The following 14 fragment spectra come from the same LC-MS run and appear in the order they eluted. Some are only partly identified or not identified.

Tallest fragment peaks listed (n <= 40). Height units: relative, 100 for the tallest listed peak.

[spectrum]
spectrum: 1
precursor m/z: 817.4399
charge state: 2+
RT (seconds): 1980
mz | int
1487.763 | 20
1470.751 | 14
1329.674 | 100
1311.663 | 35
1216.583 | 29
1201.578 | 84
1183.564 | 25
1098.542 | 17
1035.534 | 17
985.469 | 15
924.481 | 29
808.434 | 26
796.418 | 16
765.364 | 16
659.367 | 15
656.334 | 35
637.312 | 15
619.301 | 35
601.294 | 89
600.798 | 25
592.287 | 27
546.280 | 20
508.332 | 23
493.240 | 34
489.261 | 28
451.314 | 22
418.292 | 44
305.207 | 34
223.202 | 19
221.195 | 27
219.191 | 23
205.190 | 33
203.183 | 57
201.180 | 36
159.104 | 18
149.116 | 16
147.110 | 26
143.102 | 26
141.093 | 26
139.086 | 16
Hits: no reliable match

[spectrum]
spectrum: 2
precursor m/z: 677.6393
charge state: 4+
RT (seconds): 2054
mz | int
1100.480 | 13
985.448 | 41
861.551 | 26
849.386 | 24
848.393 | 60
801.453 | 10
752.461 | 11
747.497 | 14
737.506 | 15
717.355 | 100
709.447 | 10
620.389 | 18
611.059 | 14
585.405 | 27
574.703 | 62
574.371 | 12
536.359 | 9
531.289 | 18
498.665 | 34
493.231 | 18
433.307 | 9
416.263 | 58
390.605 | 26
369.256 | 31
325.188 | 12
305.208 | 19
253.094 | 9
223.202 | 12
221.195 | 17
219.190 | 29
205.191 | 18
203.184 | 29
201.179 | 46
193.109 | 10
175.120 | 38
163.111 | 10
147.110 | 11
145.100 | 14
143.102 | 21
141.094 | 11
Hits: {"(+304.21)-K(+304.21)K(+304.21)PLNIDHMGEDQLR picked at isotope +1": 0.99}
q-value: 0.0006 | Organism: Sus scrofa | Stretches of unproven order: P3-N5, G10-E11, Q13-L14
What each peak is:
  175.120 y1
  253.094 internal DH
  325.188 internal PLN
  369.256 b1++
  390.605 b2+++
  416.263 y3
  493.231 y8++
  498.665 b5+++
  531.289 y4
  536.359 b6+++
  574.703 b7+++
  585.405 b2++
  620.389 b8+++
  717.355 y6
  737.506 b1
  747.497 b5++
  848.393 y7
  861.551 b7++
  985.448 y8
  1100.480 y9

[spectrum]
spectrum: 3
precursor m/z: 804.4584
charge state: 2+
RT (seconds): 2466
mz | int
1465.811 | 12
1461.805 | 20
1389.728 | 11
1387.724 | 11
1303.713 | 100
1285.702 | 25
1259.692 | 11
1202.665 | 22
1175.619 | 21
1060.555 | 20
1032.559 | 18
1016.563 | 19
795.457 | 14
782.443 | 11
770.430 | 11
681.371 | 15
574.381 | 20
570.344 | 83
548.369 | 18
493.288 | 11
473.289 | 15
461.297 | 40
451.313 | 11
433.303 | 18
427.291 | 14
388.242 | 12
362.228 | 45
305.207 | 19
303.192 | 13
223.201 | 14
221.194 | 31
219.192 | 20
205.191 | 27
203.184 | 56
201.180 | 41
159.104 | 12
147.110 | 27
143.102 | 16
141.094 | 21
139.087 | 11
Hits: {"(+304.21)-TSVFVAEPK(+304.21) + a sodium ion in place of a proton (+21.982 Da) (site open)": 0.40}
What each peak is:
  433.303 y1-H2O
  451.313 y1
  493.288 b2
  548.369 y2
  770.430 y4
  795.457 precursor-H2O++
  1016.563 y6
  1032.559 a7
  1060.555 b7
  1202.665 y8

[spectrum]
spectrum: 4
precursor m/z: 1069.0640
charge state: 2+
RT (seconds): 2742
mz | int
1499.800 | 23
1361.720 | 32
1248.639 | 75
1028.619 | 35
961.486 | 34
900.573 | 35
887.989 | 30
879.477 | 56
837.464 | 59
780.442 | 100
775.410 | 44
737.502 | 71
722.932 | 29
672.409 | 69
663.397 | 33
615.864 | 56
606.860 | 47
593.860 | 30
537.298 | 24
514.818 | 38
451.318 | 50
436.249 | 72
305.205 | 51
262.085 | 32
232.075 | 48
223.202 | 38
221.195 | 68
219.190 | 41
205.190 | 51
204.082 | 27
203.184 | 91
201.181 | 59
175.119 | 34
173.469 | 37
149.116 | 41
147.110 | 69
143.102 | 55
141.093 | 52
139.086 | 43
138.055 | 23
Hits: {"(+304.21)-MTTHLSSLGAQC(+57.02)VIASR picked at isotope +1": 0.90}
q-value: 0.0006 | Stretches of unproven order: T3-H4, S6-L8, G9-S16
What each peak is:
  175.119 y1
  436.249 b1
  537.298 b2
  775.410 b4
  961.486 y9
  1248.639 y12
  1361.720 y13

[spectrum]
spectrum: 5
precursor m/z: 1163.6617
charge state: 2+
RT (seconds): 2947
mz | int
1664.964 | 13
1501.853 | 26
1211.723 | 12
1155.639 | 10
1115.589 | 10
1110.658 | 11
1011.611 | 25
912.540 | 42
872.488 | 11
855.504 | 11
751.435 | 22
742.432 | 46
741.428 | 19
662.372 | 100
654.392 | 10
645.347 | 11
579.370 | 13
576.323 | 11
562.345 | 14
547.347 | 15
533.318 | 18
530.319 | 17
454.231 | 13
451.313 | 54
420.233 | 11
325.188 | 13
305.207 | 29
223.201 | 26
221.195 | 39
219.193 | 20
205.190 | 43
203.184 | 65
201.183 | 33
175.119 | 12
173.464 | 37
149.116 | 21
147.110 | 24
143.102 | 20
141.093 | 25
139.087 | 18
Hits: {"NK(+304.21)DPLNETVVGLYQK(+304.21)": 0.99}
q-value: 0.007 | Stretches of unproven order: N1-K2, P4-E7
What each peak is:
  451.313 y1
  530.319 b2-NH3
  547.347 b2
  562.345 y2-NH3
  579.370 y2
  645.347 b3-NH3
  662.372 b3
  741.428 b4-H2O
  742.432 y3
  855.504 y4
  912.540 y5
  1011.611 y6
  1110.658 y7
  1115.589 b7
  1211.723 y8
  1664.964 y12

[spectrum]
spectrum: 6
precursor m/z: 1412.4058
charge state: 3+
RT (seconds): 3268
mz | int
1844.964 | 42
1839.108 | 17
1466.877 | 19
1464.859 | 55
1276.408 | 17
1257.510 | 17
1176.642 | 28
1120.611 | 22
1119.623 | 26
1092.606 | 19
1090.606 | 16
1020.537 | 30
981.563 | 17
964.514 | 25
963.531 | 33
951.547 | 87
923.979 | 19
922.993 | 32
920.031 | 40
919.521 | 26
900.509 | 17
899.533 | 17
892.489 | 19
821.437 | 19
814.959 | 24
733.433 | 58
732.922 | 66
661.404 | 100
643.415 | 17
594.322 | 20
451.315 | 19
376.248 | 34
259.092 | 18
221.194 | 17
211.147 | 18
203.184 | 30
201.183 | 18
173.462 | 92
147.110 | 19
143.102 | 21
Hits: {"(+304.21)-AM(+15.99)AINAAGVGPPSEPSDPAVAGDPIYPPGPPSRPEVK(+304.21) picked at isotope +2": 0.90}
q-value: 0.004 | Stretches of unproven order: M2-A3, I4-N5, P11-A19, V20-D23, P24-Y26, P27-V36
What each peak is:
  376.248 b1
  451.315 y1
  594.322 b3
  732.922 y11++
  821.437 b5
  892.489 b6
  919.521 y14++
  963.531 b7
  1020.537 b8
  1090.606 y18++
  1119.623 b9
  1176.642 b10
  1464.859 y11

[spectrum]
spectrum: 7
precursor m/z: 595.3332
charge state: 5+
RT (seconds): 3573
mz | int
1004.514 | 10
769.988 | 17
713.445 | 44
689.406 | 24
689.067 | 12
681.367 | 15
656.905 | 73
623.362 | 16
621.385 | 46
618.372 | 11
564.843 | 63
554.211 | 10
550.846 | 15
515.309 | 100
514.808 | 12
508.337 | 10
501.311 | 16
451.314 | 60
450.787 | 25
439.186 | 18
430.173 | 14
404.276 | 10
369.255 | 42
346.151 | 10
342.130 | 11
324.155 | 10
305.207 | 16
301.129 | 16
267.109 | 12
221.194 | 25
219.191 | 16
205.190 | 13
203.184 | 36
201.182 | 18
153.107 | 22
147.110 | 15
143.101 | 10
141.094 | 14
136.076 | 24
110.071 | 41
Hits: {"(+304.21)-K(+304.21)YEVLALLYHEPPEDDK(+304.21) picked at isotope +1": 0.99}
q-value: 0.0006 | Organism: Sus scrofa | Stretches of unproven order: Y9-E11, P13-E14
What each peak is:
  110.071 immonium H
  136.076 immonium Y
  267.109 internal HE
  301.129 internal YH
  324.155 internal EPP
  342.130 internal PED
  369.255 b1++
  450.787 b2++
  451.314 y1
  515.309 b3++
  564.843 b4++
  621.385 b5++
  656.905 b6++
  681.367 y3
  689.067 b12+++
  689.406 b12+++ isotope
  713.445 b7++
  769.988 b8++
  1004.514 y6

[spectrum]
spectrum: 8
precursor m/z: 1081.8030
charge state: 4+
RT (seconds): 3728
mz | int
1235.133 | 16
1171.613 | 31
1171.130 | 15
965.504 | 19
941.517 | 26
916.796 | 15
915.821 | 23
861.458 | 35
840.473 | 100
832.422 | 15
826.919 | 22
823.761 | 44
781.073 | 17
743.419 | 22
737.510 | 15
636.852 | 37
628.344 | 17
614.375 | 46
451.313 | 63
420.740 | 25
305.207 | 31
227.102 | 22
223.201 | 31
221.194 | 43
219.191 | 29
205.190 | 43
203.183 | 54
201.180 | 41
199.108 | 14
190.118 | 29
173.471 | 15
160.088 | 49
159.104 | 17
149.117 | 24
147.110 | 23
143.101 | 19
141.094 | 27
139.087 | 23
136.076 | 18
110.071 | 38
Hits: {"(+304.21)-K(+304.21)YQEDFENMK(+304.21)DQIYFMQTETPEYK(+304.21) picked at isotope +2": 0.60, "(+304.21)-K(+304.21)YQEDFEN(+0.98)MK(+304.21)DQIYFMQTETPEYK(+304.21) picked at isotope +1": 0.30}
What each peak is, taking the likeliest candidate:
  136.076 immonium Y
  199.108 internal TP
  227.102 internal PE
  420.740 y4++
  451.313 y1
  614.375 y2
  628.344 b5-NH3++
  636.852 b5++
  737.510 b1
  743.419 y3
  781.073 b11+++
  823.761 b12+++
  840.473 y4
  861.458 b13+++
  915.821 b14+++
  941.517 y5
  1171.130 b11++
  1171.613 y7
  1235.133 b12++

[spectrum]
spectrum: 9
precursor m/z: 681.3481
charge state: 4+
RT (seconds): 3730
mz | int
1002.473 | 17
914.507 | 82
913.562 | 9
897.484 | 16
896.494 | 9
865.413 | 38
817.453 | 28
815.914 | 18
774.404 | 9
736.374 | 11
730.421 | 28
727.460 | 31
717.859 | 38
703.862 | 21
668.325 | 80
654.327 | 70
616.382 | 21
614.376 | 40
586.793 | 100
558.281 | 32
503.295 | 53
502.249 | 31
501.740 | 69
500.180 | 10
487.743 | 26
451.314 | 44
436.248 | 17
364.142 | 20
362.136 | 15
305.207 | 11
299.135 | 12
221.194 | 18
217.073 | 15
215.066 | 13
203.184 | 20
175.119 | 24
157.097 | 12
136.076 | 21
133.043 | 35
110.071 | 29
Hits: {"(+304.21)-MWNEHLGYVLTC(+57.02)PSNLGTGLR": 0.99}
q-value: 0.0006 | Stretches of unproven order: W2-N3, T11-C12, G17-L20
What each peak is:
  110.071 immonium H
  133.043 immonium C(cam)
  136.076 immonium Y
  175.119 y1
  299.135 internal PSN
  436.248 b1
  501.740 b5++
  503.295 y5
  558.281 b6++
  586.793 b7++
  616.382 y6
  668.325 b8++
  717.859 b9++
  730.421 y7
  736.374 b3
  774.404 b10++
  815.914 b11-H2O++
  817.453 y8
  865.413 b4
  896.494 y9-H2O
  897.484 y9-NH3
  914.507 y9
  1002.473 b5

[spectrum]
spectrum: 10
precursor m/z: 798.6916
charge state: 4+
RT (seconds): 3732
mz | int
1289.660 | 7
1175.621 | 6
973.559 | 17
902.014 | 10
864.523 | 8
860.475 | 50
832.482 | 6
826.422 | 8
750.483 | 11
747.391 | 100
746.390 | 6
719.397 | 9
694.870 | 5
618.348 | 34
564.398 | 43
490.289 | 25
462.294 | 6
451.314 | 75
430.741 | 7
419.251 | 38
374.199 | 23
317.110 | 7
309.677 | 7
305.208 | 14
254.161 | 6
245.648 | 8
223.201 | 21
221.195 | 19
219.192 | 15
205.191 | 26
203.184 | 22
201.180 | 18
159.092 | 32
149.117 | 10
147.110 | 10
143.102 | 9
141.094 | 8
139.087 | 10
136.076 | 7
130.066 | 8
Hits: {"(+304.21)-NAQEILSDNVYK(+304.21)DDLNWLK(+304.21) picked at isotope +1": 0.99}
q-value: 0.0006 | Stretches of unproven order: S7-D8, Y11-L15
What each peak is:
  136.076 immonium Y
  159.092 immonium W
  317.110 internal SDN
  419.251 b1
  451.314 y1
  462.294 a2
  490.289 b2
  564.398 y2
  618.348 b3
  719.397 a4
  747.391 b4
  750.483 y3
  826.422 internal YK(+304.21)DD
  832.482 a5
  860.475 b5
  864.523 y4
  902.014 y9++
  973.559 b6
  1175.621 b8
  1289.660 b9

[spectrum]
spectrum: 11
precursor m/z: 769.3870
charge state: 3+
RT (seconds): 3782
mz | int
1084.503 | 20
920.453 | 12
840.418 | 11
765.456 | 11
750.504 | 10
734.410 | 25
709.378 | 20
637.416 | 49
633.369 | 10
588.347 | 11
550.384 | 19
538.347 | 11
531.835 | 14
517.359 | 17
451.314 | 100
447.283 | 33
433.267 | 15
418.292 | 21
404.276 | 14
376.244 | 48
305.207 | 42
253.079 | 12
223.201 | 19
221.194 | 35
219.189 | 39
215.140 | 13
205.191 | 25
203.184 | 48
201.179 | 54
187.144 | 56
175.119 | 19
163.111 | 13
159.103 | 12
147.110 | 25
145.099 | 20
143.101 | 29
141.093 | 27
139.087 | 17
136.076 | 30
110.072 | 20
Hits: {"(+304.21)-AAFDMFD(-18.01)ADGGGDISVK(+304.21)": 0.80}
What each peak is:
  376.244 b1
  433.267 y5++
  447.283 b2
  451.314 y1
  550.384 y2
  637.416 y3
  709.378 b4
  750.504 y4
  840.418 b5
  1084.503 b7

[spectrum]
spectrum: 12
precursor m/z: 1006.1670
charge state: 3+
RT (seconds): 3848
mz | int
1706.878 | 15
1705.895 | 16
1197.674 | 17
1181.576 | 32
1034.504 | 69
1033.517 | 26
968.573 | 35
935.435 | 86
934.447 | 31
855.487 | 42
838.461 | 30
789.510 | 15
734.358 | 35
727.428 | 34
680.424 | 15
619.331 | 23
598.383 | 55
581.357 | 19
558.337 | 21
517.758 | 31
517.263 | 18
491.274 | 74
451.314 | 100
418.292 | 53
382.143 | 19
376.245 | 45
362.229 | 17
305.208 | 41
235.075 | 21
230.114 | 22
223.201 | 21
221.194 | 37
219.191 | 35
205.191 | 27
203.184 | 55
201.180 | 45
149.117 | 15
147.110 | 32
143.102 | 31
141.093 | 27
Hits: {"(+304.21)-ADGAN(+0.98)SNVFSM(+15.99)FEQTQIQEFK(+304.21)": 0.98}
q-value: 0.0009 | Organism: Sus scrofa | Stretches of unproven order: G3-A4, S6-N7, S10-Q14, T15-Q16
What each peak is:
  230.114 internal QT
  235.075 internal SM(+15.99)
  376.245 b1
  382.143 internal FSM(+15.99)
  451.314 y1
  491.274 b2
  581.357 y2-NH3
  598.383 y2
  619.331 b4
  727.428 y3
  734.358 b5
  838.461 y4-NH3
  855.487 y4
  935.435 b7
  968.573 y5
  1034.504 b8
  1181.576 b9
  1197.674 y7

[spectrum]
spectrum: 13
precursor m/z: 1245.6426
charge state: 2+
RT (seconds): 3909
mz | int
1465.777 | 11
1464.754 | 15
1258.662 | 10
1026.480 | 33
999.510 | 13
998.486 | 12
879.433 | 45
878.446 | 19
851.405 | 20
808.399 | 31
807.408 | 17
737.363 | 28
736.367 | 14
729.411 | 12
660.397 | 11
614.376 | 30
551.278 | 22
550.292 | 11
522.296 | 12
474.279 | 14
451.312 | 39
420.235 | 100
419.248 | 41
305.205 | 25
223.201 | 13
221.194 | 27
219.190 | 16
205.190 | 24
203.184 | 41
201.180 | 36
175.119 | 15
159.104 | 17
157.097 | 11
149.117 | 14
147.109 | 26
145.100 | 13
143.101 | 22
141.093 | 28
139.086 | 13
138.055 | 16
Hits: {"(+304.21)-NMWAAFPPDVGGNVDYK(+304.21) picked at isotope +1": 0.80, "(+304.21)-N(+0.98)MWAAFPPDVGGNVDYK(+304.21)": 0.15}
What each peak is, taking the likeliest candidate:
  419.248 b1
  451.312 y1
  522.296 a2
  550.292 b2
  614.376 y2
  729.411 y3
  736.367 b3
  807.408 b4
  878.446 b5
  1464.754 y11

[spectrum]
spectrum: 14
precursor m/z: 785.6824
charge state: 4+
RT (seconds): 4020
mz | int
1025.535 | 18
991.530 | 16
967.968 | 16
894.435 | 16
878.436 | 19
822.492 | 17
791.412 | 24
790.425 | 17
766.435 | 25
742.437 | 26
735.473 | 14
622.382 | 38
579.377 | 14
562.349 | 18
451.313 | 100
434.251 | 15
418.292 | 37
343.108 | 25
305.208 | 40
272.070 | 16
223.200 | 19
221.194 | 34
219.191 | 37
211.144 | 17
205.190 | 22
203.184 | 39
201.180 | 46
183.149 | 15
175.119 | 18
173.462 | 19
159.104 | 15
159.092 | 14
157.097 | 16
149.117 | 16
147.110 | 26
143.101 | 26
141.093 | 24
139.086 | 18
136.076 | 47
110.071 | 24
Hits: {"(+304.21)-EELDSLM(+15.99)TDETVANVPILILGNK(+304.21) picked at isotope +1": 0.65, "(+304.21)-EELDSLMTDETVANVP(+15.99)ILILGNK(+304.21) picked at isotope +1": 0.20}
What each peak is, taking the likeliest candidate:
  434.251 b1
  451.313 y1
  622.382 y3
  735.473 y4
  791.412 b4
  878.436 b5
  991.530 b6

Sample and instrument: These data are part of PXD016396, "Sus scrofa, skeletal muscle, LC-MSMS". Source organism: Sus scrofa domesticus. Sample conditions: run type: fraction series; strain: Duroc x Landrace x Large White crossbred; material: longissimus dorsi skeletal muscle; multiplexed diets: control (1.31% lysine), lysine deficiency (0.83% lysine), lysine rescue, pooled reference; fraction: 14. Protease for the digest: trypsin. Instrument: Orbitrap Fusion; fragmentation: HCD.